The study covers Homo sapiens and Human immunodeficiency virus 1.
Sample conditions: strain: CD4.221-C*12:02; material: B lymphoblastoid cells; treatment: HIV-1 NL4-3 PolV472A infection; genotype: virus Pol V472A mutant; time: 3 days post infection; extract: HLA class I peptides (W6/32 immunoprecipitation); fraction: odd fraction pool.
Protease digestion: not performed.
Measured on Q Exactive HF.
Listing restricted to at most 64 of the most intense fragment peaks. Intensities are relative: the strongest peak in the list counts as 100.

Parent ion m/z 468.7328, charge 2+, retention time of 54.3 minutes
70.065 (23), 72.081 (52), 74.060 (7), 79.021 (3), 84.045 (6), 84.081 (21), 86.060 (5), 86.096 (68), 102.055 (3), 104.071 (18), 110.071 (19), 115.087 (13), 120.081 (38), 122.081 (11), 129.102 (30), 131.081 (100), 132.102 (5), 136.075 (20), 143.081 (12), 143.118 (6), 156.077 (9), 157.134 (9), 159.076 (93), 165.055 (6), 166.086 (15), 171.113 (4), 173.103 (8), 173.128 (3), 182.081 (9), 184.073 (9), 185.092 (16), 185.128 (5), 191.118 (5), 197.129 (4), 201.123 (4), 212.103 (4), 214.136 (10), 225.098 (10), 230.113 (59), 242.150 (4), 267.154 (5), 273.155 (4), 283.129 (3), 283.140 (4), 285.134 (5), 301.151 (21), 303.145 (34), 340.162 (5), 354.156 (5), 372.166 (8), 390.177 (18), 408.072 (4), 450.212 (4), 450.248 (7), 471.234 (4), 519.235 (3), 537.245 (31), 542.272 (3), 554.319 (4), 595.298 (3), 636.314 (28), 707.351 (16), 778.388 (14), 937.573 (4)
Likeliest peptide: SAAAVFSHF
Probability: 0.99
Chemical formula: C44H61N11O12
Monoisotopic mass: 935.4501 Da
Bond coverage: 7 of 8
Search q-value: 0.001
Protein's organism: Homo sapiens
Observed mass: 935.451 Da
Stretches of unproven order: S1-A2
Peak identities: imm. V at 72.081, imm. H at 110.071, AA-CO internal at 115.087, imm. F at 120.081, a2 at 131.081, AA internal at 143.081, AV-CO internal at 143.118, b2 at 159.076, y1 at 166.086, AV internal at 171.113, b3-H2O at 212.103, SH internal at 225.098, b3 at 230.113, AAV internal at 242.150, a4 at 273.155, b4-H2O at 283.140, y2-H2O at 285.134, b4 at 301.151, y2 at 303.145, y3-H2O at 372.166, y3 at 390.177, VFSH internal at 471.234, y4-H2O at 519.235, y4 at 537.245, y5 at 636.314, y6 at 707.351, y7 at 778.388